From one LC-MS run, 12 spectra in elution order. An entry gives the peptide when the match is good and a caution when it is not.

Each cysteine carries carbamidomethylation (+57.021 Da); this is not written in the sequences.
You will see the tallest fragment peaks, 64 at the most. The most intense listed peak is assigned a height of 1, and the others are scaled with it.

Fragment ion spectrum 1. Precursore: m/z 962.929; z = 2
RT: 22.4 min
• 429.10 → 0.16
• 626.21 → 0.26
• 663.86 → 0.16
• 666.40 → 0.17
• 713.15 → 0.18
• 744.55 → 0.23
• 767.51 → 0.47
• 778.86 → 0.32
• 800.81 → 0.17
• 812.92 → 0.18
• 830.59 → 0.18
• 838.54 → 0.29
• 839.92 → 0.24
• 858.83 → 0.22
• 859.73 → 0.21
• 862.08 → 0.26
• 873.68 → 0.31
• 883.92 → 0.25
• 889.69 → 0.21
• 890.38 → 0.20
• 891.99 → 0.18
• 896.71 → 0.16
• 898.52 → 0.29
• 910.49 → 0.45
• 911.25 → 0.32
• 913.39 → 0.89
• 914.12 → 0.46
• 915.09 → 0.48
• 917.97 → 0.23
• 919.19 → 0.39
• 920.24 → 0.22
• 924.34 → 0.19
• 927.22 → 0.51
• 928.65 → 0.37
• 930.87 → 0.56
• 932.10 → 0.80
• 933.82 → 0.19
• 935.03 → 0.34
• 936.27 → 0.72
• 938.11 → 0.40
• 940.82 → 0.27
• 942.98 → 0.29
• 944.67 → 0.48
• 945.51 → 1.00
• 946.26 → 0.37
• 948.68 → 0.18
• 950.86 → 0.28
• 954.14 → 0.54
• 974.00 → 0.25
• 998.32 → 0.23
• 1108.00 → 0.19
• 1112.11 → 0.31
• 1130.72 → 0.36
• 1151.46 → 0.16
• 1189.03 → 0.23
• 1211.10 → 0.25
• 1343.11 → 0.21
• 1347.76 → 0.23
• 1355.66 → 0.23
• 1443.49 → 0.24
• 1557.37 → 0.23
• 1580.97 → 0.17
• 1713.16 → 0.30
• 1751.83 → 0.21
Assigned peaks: p-H2O(2+) = 954.14 | y8 or b10 = 927.22 | y15(2+) = 778.86 | y10 = 1112.11 | y9 or b11 = 998.32
Sequence: AVVVNSGN(deam)ANACTGETGM(ox)R, 0.50; alternatively AVVVNSGNAN(deam)ACTGETGM(ox)R, 0.10; alternatively AVVVN(deam)SGNANACTGETGM(ox)R, 0.10; alternatively other, 0.30

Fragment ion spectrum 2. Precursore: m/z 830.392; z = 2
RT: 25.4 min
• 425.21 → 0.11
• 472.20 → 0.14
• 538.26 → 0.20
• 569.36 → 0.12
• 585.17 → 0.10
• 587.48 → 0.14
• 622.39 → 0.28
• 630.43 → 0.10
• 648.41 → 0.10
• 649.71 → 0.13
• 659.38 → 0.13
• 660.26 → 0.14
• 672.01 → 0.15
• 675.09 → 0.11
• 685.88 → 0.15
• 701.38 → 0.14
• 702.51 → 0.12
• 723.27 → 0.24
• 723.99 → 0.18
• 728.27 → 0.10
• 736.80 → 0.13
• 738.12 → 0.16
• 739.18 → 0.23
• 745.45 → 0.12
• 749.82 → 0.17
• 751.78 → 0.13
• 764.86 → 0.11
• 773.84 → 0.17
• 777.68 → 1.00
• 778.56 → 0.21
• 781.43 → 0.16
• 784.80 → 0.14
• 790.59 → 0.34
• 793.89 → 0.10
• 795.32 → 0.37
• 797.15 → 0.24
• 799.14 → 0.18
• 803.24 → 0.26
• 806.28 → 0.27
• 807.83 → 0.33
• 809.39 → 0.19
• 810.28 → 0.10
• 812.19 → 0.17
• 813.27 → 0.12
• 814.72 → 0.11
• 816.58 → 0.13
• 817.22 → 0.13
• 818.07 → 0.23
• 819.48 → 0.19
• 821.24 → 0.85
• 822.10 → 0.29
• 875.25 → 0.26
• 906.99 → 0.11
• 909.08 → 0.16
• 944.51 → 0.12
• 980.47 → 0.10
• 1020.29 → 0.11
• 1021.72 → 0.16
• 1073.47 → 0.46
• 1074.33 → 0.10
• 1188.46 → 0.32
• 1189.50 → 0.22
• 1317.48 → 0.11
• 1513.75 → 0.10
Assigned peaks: p-H2O(2+) = 821.24 | y8 = 1073.47 | y9 = 1188.46 | y12(2+) = 723.27 | y9 M+1 = 1189.50 | y4 = 538.26 | y13(2+) = 773.84 | b6 = 587.48 | y5 = 701.38 | b5 = 472.20 | y10(2+) = 659.38 | y7 = 944.51 | b6-H2O = 569.36 | y10 = 1317.48 | y3 = 425.21 | b13 = 1513.75 | y8 M+1 = 1074.33
Sequence: LTGAEN(deam)EDKYLYDK, 0.99
Modified residues: deamidation on N6

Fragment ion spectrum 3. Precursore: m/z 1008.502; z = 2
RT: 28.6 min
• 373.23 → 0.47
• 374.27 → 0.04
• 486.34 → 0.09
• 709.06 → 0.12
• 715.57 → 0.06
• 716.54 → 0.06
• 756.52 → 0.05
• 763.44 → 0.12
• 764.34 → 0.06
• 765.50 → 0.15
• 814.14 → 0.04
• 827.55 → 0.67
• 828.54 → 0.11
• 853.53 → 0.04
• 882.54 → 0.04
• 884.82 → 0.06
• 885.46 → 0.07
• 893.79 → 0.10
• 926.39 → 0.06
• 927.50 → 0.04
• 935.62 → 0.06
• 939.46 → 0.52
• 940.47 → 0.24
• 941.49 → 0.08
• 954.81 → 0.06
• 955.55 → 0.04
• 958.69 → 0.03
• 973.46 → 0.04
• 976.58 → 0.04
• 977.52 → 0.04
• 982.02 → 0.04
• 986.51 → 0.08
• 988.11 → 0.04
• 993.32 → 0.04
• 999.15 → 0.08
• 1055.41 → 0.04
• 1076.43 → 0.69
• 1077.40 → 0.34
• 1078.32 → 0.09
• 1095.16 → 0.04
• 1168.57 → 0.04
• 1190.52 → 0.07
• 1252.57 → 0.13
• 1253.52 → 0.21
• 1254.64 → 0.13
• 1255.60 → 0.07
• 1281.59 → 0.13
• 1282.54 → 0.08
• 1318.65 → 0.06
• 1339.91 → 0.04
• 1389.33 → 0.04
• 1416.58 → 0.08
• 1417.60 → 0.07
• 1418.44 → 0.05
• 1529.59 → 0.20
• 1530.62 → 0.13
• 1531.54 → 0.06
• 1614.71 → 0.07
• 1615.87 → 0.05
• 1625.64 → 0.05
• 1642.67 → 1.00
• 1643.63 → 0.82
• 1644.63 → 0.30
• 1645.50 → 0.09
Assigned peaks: b16 = 1642.67 | b16 M+1 = 1643.63 | b10 = 1076.43 | y16(2+) = 827.55 | y9 = 939.46 | y3 = 373.23 | b10 M+1 = 1077.40 | y9 M+1 = 940.47 | b15 = 1529.59 | b15(2+) = 765.50 | y12 = 1252.57 | b15 M+1 = 1530.62 | b14(2+) = 709.06 | b7 = 763.44 | y4 = 486.34 | b14 = 1416.58 | p-H2O(2+) = 999.15 | b14 M+1 = 1417.60 | a16 = 1614.71 | b12 = 1190.52 | b7 M+1 = 764.34 | y17(2+) = 884.82 | b16-NH3 = 1625.64 | y3 M+1 = 374.27 | y8 = 882.54 | y18(2+) = 958.69
Sequence: VFDGMGRPTDGGPEIIPEK picked at isotope +1, 0.99
Modified residues: none

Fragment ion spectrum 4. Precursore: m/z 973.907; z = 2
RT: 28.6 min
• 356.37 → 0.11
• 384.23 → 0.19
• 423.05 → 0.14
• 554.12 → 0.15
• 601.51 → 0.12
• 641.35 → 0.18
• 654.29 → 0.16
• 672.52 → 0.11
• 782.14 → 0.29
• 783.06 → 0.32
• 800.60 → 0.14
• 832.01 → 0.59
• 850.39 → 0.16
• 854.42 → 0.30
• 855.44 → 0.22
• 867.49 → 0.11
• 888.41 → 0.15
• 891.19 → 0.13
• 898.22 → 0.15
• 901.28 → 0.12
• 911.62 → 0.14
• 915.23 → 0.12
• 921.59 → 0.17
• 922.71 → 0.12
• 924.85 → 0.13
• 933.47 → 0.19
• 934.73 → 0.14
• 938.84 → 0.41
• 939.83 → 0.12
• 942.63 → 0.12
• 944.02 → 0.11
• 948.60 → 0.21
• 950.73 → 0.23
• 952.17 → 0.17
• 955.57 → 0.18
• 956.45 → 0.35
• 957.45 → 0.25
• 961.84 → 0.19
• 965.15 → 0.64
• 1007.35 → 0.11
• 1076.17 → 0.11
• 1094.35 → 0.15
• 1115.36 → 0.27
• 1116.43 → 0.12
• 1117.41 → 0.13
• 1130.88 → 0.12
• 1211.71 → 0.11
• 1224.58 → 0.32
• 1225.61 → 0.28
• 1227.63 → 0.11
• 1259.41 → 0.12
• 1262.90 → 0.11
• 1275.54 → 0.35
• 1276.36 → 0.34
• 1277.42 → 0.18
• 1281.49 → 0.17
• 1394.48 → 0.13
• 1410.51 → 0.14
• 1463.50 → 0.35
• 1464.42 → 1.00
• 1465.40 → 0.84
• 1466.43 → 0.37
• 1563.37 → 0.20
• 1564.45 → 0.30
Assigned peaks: y10 = 1275.54 | y12 = 1463.50 | y10 M+1 = 1276.36 | y7 = 854.42 | y13(2+) = 782.14 | y9 = 1115.36 | b4 = 384.23 | y8 = 955.57 | b7-NH3 = 654.29 | y4 = 554.12 | y15(2+) = 888.41 | y3 = 423.05 | y9 M+1 = 1116.43 | a4 = 356.37
Sequence: GINVVGMCCTGNEMTM(ox)R picked at isotope +1, 0.60; alternatively GINVVGMCCTGNEM(ox)TMR picked at isotope +1, 0.30; alternatively GINVVGMCCTGN(deam)EMTM(ox)R, 0.05

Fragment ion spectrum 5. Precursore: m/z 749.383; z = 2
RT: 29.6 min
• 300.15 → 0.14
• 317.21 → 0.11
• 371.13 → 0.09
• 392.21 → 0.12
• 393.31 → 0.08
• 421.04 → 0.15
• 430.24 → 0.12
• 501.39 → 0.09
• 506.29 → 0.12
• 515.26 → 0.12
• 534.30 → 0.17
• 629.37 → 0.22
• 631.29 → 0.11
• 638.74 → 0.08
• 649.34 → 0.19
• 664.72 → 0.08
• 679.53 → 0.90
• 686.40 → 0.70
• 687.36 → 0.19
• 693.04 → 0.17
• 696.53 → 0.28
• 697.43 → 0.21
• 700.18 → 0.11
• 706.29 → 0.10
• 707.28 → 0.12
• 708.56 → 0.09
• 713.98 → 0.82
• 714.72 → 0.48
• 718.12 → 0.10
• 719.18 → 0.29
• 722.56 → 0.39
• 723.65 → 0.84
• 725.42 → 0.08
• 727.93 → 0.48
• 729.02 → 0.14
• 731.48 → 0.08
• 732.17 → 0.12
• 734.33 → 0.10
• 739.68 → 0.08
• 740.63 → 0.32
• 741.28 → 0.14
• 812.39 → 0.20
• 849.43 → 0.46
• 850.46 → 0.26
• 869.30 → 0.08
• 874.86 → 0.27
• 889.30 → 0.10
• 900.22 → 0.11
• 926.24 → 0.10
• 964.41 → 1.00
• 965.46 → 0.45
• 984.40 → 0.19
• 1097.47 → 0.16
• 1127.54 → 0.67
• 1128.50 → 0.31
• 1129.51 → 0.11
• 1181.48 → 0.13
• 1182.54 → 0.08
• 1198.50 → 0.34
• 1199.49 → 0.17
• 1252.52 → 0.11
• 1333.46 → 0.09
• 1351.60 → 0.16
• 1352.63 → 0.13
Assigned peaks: y10 = 964.41 | y8 = 686.40 | y11 = 1127.54 | y9 = 849.43 | y10 M+1 = 965.46 | y12 = 1198.50 | p-H2O(2+) = 740.63 | y11 M+1 = 1128.50 | y9 M+1 = 850.46 | y7 = 629.37 | b7 = 812.39 | y8 M+1 = 687.36 | b6 = 649.34 | y12 M+1 = 1199.49 | y14(2+) = 693.04 | b5 = 534.30 | b14 = 1351.60 | b3 = 300.15 | b12 = 1181.48 | b14 M+1 = 1352.63 | y4 = 430.24 | a5 = 506.29 | b13 = 1252.52 | y3 = 317.21 | b6-H2O = 631.29 | b9 = 926.24 | y5 = 501.39 | b4 = 371.13 | b12 M+1 = 1182.54 | b8 = 869.30
Sequence: IN(deam)AAYDYGGAALAVK, 0.95
Modified residues: deamidation on N2
Source protein: Cell envelope-related transcriptional attenuator domain-containing protein (B2M23_07210, A0AAC9QTE0)
Residues: 113-127

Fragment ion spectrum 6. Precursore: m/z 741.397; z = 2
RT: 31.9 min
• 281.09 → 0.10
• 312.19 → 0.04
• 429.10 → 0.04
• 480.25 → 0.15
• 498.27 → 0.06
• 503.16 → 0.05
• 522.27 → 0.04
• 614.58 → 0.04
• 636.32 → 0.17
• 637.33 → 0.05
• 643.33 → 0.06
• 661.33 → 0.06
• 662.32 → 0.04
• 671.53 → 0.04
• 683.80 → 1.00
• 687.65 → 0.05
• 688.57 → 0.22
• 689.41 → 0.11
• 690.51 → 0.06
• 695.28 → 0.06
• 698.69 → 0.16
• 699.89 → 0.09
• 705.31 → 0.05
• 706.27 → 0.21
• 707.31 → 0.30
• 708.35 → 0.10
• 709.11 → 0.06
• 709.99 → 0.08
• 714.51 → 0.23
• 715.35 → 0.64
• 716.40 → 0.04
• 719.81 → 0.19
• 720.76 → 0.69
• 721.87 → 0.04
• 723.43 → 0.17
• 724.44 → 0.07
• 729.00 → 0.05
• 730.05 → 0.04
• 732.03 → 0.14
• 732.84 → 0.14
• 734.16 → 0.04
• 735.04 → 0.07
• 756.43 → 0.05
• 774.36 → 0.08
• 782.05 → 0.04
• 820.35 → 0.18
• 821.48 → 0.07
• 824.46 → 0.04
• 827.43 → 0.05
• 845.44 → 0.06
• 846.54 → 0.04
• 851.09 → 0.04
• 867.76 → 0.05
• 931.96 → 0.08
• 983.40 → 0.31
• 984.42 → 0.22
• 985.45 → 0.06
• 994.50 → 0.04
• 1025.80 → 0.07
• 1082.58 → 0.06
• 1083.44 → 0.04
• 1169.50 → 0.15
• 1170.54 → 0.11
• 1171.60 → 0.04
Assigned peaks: y8 = 983.40 | y6 = 707.31 | y8 M+1 = 984.42 | y7 = 820.35 | y5 = 636.32 | y10 = 1169.50 | b5-H2O = 480.25 | p-H2O(2+) = 732.03 | y6 M+1 = 708.35 | b7 = 774.36 | y7 M+1 = 821.48 | b5 = 498.27 | b6 = 661.33 | y9 = 1082.58 | b6-H2O = 643.33 | b8 = 845.44 | b7-H2O = 756.43 | y5 M+1 = 637.33 | b8-H2O = 827.43 | b8 M+1 = 846.54 | b3 = 312.19 | y4 = 522.27 | y9 M+1 = 1083.44
Sequence: TPISVYLANNNFK picked at isotope +1, 0.99
Modified residues: none

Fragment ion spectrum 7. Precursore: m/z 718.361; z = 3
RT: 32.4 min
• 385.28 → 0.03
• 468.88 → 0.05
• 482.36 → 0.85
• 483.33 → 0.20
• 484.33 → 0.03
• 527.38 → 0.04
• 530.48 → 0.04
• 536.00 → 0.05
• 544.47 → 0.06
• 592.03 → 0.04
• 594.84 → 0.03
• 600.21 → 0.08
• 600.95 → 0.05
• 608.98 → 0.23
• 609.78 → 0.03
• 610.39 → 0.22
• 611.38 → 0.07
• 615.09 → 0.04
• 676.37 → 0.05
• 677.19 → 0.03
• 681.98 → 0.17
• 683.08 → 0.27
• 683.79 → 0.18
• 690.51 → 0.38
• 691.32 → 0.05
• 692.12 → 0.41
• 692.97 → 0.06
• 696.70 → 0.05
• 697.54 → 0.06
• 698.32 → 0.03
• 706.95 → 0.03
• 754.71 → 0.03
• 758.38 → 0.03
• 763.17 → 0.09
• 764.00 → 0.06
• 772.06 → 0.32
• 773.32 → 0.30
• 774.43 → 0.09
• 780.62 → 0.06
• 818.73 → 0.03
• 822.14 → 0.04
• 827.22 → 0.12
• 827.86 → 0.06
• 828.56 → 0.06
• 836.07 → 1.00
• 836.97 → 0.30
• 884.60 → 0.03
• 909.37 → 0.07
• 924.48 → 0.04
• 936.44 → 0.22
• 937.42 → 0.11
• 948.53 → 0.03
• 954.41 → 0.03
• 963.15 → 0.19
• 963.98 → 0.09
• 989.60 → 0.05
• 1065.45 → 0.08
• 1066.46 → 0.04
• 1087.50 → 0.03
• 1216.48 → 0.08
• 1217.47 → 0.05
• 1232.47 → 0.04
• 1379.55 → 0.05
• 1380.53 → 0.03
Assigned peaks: b13(2+) = 836.07 | y4 = 482.36 | b11(2+) = 690.51 | b12(2+) = 772.06 | y6 = 773.32 | b10(2+) = 608.98 | y7 = 936.44 | y5 = 610.39 | y4 M+1 = 483.33 | y15(2+) = 963.15 | b13-H2O(2+) or b13-NH3(2+) = 827.22 | y7 M+1 = 937.42 | y6 M+1 = 774.43 | b12-H2O(2+) or b12-NH3(2+) = 763.17 | y8 = 1065.45 | b10 = 1216.48 | y5 M+1 = 611.38 | b16(2+) = 989.60 | b11 = 1379.55 | b10 M+1 = 1217.47 | y8 M+1 = 1066.46 | b8 = 924.48 | y3 = 385.28 | b9 = 1087.50 | b11 M+1 = 1380.53
Sequence: NLGFHLNQYEYYQPPLR picked at isotope +1, 0.99
Modified residues: none

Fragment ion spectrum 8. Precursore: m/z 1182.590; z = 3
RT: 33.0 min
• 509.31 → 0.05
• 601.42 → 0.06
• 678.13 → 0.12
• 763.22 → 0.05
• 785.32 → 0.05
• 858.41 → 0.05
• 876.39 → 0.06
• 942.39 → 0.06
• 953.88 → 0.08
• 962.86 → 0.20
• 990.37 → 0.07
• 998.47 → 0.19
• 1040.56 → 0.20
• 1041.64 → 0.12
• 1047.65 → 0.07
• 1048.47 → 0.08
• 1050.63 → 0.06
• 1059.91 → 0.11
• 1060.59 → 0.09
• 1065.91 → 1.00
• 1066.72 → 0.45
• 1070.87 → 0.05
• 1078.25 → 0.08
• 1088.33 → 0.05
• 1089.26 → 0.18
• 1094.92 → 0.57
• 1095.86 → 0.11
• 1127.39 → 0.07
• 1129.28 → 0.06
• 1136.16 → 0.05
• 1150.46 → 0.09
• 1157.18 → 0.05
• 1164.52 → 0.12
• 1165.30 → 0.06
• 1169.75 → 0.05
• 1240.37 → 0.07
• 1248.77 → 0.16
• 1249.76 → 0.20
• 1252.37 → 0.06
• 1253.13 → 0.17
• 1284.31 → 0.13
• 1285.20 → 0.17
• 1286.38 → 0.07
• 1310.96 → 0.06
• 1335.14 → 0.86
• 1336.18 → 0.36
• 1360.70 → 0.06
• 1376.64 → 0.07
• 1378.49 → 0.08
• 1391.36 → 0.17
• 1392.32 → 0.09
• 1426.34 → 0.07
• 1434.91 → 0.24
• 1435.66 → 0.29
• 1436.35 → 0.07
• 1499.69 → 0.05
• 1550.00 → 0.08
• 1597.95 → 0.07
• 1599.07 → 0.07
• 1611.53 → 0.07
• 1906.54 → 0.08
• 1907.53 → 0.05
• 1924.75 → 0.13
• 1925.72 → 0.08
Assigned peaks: y29(3+) = 1065.91 | y24(2+) = 1335.14 | y30(3+) = 1094.92 | y26(2+) = 1434.91 | y11-H2O = 1249.76 | y9 = 1040.56 | y25(2+) = 1391.36 | y22(2+) = 1248.77 | y23(2+) = 1284.31 | y9 M+1 = 1041.64 | y12(2+) = 678.13 | b10 = 1048.47 | y20(2+) = 1127.39 | y29(2+) = 1597.95 | a13 = 1376.64 | b8 = 876.39 | y5 = 601.42 | y19(2+) = 1070.87 | b7 = 763.22 | b8-H2O = 858.41
Sequence: DFSPTQSITAQDIQENEATISNIPINDQKPTK picked at isotope +2, 0.80; alternatively other, 0.20

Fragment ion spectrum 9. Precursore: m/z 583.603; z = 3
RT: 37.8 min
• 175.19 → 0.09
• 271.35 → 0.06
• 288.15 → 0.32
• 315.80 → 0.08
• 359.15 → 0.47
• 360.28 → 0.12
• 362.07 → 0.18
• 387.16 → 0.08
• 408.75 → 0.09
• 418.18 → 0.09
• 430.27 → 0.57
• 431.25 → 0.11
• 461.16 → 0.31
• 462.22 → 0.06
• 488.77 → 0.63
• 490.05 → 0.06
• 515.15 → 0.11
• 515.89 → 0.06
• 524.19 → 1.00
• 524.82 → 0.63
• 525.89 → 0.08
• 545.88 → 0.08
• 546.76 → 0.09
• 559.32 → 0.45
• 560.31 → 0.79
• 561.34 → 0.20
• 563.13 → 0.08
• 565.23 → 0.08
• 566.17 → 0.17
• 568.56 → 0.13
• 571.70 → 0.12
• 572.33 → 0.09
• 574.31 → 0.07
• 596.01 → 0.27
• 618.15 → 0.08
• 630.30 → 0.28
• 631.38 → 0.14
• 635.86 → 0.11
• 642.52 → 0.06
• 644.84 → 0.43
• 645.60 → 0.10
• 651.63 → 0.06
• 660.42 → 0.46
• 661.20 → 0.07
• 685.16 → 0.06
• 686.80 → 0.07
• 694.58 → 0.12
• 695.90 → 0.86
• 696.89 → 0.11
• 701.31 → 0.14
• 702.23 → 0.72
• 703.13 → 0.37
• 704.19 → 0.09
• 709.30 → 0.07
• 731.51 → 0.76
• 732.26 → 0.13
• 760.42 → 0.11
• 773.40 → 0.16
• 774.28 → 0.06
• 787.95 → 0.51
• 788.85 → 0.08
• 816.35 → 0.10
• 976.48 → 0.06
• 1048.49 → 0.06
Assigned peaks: y10(2+) = 524.19 | b13(2+) = 695.90 | b10(2+) = 560.31 | b14(2+) = 731.51 | b6 = 702.23 | y9(2+) = 488.77 | b9(2+) = 524.82 | y4 = 430.27 | b15(2+) = 787.95 | y3 = 359.15 | b12(2+) = 660.42 | y5 = 559.32 | y12(2+) = 644.84 | b6 M+1 = 703.13 | y2 = 288.15 | b4 = 461.16 | y6 = 630.30 | b11(2+) = 596.01 | b3 = 362.07 | b7 = 773.40 | y6 M+1 = 631.38 | y7 = 701.31 | y11-H2O(2+) = 571.70 | y3 M+1 = 360.28 | y13(2+) = 694.58 | y12-H2O(2+) = 635.86 | y4 M+1 = 431.25 | y8 = 816.35 | y8(2+) = 408.75 | y1 = 175.19 | y6(2+) = 315.80 | b7(2+) = 387.16 | b13-H2O(2+) = 686.80 | y9 = 976.48 | b9 = 1048.49 | b4 M+1 = 462.22 | b7 M+1 = 774.28
Sequence: DN(deam)MVQIACDAAEAAIR, 0.95
Modified residues: deamidation on N2
Source protein: Propanediol dehydratase (pduC, A0AAC9QSZ4)
Residues: 149-164

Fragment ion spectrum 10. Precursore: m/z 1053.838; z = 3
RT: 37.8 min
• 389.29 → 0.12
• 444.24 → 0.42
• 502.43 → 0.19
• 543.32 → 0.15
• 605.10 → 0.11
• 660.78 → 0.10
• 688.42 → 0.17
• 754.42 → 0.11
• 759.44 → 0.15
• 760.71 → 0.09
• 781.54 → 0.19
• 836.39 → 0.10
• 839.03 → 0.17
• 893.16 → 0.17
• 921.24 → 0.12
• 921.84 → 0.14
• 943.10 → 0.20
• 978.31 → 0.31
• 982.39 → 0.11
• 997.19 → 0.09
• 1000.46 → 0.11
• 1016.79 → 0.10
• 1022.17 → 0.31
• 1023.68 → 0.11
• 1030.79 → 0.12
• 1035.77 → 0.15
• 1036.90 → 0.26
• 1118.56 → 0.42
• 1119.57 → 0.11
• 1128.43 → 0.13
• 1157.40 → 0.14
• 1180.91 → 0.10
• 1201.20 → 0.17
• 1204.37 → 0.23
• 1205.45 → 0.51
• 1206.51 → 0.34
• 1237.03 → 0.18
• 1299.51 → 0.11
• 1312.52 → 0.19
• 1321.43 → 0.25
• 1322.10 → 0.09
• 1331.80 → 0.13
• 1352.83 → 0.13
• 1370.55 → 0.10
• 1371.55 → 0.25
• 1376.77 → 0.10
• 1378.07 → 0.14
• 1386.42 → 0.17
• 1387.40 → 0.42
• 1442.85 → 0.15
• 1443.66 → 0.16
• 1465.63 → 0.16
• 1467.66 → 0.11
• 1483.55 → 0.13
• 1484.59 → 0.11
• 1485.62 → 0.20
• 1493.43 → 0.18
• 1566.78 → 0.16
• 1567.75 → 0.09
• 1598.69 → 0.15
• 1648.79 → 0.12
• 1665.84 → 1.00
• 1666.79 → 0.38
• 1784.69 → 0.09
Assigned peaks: y11 = 1205.45 | y10 = 1118.56 | y11 M+1 = 1206.51 | b18(2+) = 978.31 | y14(2+) = 781.54 | y4 or y9(2+) = 502.43 | b28(2+) = 1493.43 | b23(2+) = 1237.03 | y15(2+) = 839.03 | b26(2+) = 1386.42 | b22(2+) = 1201.20 | y6 = 688.42 | b16(2+) = 893.16 | b14-H2O = 1465.63 | b27(2+) = 1442.85 | y7 = 759.44 | b15 = 1598.69 | b17(2+) or y17-H2O(2+) = 921.84 | b14 = 1483.55 | y3 = 389.29 | b7 = 754.42 | b14 M+1 = 1484.59 | y10 M+1 = 1119.57 | b12 = 1299.51 | b13 = 1370.55 | b16 = 1784.69
Sequence: TVDPNNLEETDAALDWGLSN(deam)DEASVIITR, 0.85; alternatively other, 0.15
Modified residues: deamidation on N20

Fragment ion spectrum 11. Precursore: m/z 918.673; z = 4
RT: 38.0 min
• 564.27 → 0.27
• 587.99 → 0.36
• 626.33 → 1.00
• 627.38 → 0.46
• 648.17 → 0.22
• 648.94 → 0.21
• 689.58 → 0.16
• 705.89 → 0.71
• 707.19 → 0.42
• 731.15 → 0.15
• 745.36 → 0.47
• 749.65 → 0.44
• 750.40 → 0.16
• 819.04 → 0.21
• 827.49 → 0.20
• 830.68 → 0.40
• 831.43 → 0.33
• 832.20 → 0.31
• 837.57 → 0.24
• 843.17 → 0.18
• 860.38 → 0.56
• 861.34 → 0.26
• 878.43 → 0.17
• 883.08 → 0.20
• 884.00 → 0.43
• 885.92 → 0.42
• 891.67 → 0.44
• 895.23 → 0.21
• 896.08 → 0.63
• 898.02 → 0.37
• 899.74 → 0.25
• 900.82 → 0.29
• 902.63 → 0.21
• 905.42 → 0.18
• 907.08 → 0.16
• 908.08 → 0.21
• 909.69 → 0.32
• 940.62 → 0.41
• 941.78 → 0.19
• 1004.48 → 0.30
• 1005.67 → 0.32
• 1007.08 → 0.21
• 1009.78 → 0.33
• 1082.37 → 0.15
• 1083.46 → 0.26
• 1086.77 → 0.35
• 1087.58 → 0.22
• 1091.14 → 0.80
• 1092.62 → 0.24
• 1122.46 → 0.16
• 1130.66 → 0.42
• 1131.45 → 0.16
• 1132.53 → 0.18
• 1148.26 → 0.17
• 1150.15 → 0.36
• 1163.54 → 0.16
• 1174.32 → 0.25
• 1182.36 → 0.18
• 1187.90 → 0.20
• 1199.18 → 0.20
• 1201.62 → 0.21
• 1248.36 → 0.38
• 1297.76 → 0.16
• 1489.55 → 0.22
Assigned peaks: y6 = 626.33 | y19(2+) = 1091.14 | y13(2+) = 705.89 | b8 = 860.38 | y6 M+1 = 627.38 | b20(2+) = 1130.66 | y9 = 940.62 | y22(2+) = 1248.36 | b19(2+) = 1086.77 | y18(2+) = 1009.78 | b18(2+) = 1005.67 | b8 M+1 = 861.34 | b14 = 1489.55 | b21(2+) = 1187.90 | y9 M+1 = 941.78
Sequence: MESVENAVSQVTDVYDLEYSDPEEGEQPPTALK picked at isotope +2, 0.90
Modified residues: none

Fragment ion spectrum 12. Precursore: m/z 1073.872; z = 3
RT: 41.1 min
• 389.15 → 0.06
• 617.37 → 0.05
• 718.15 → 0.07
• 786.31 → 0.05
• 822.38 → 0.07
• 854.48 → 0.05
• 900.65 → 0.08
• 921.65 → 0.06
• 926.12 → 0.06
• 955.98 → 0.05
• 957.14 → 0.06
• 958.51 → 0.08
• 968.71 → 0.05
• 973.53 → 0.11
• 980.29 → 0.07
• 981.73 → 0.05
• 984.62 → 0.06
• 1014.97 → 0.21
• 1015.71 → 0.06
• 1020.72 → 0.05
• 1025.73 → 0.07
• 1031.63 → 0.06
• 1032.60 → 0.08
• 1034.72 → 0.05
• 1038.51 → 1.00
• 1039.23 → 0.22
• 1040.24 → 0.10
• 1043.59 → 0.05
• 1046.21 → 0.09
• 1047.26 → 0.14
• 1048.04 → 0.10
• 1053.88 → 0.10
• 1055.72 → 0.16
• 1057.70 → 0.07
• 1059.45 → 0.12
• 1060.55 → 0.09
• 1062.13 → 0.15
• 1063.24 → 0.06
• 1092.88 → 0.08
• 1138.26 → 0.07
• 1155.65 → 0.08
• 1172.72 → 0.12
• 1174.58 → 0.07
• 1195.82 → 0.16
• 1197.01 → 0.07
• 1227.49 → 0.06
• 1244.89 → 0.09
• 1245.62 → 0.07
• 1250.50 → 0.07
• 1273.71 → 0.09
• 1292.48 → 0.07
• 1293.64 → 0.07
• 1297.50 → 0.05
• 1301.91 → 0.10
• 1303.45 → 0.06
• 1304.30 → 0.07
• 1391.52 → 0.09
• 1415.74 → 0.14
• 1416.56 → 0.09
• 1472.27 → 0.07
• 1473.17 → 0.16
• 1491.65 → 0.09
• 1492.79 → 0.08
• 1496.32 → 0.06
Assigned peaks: b19-H2O(2+) = 1014.97 | b22(2+) = 1195.82 | b26(2+) = 1415.74 | y9 = 1059.45 | y10 = 1172.72 | b18(2+) = 973.53 | b24(2+) = 1301.91 | y9 M+1 = 1060.55 | b23(2+) = 1244.89 | y11 = 1273.71 | y13 = 1491.65 | y10-NH3 = 1155.65 | y13 M+1 = 1492.79 | b10-H2O = 1032.60 | b21(2+) = 1138.26 | b27(2+) = 1472.27 | y3 = 389.15 | y5 = 617.37 | y18(2+) = 1020.72
Sequence: EVLAGHKEDAEIYNSASMTLDDVIEVITR picked at isotope +1, 0.90
Modified residues: none
Source protein: Precorrin-4 C(11)-methyltransferase (cobM, A0AAC9QUW2)
Residues: 42-70

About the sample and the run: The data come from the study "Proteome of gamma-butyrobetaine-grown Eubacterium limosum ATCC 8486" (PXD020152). The origin of the sample is Eubacterium limosum. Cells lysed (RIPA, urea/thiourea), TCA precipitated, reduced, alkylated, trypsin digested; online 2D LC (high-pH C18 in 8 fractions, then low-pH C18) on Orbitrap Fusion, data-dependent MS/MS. Recorded for this sample: strain: ATCC 8486; genome: CP019962.1; material: cells; treatment: gamma-butyrobetaine as growth substrate; dose: 50 mM; medium: defined anaerobic low salt medium. Enzyme used for proteolysis: trypsin. Data acquired on Orbitrap Fusion. Expect fragment mass errors of up to 0.5 m/z.